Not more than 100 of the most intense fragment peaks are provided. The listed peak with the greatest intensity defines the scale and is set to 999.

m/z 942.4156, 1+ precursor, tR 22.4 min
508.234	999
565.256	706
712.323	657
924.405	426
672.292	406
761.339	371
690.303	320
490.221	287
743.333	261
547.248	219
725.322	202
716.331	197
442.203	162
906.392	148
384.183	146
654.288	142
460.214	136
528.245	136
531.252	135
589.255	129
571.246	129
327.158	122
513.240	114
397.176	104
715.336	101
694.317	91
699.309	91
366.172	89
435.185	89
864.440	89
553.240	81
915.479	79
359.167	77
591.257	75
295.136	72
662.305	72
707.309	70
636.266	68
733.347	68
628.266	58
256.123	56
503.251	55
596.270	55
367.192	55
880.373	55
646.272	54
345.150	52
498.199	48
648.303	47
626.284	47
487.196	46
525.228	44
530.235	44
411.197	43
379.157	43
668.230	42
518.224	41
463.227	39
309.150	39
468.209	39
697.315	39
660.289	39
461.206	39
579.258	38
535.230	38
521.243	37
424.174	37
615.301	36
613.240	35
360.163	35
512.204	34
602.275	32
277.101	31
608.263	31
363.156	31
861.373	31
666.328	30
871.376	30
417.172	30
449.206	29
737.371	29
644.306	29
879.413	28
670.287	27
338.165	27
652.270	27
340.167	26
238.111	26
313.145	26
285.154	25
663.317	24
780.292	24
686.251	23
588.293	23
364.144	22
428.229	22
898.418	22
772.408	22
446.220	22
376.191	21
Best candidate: TEFGPGTAY - 0.99
Formula: C43H59N9O15; Share of listed intensity explained: 55%; Cleavages seen: 6 of 8; From protein: Endophilin-B1 (SH3GLB1, Q9Y371); Position in protein: 106-114; Taxon: Homo sapiens; Measured neutral mass: 941.408 Da
Marked peaks: 256.123: int. PGT | 313.145: int. GPGT | 327.158: int. PGTA | 359.167: int. FGPG | 417.172: b4-H2O | 435.185: b4 | 490.221: y5-H2O | 508.234: y5 | 547.248: y6-H2O | 565.256: y6 | 571.246: b6-H2O | 589.255: b6 | 662.305: a7 | 663.317: a7 isotope | 672.292: b7-H2O | 690.303: b7 | 694.317: y7-H2O | 712.323: y7 | 733.347: a8 | 743.333: b8-H2O | 761.339: b8 | 924.405: p-H2O

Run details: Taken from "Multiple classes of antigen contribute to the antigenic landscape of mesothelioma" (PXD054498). The analysed material came from Homo sapiens. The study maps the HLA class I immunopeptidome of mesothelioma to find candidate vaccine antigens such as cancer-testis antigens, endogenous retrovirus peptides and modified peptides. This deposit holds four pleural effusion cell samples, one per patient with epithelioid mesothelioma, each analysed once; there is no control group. Sample conditions: material: pleural effusion cells; clinical group: epithelioid malignant pleural mesothelioma; extract: HLA class I peptides (W6/32 immunoprecipitation). Digestion protocol: none (no protease). For these measurements the instrument was Bruker Daltonics timsTOF series.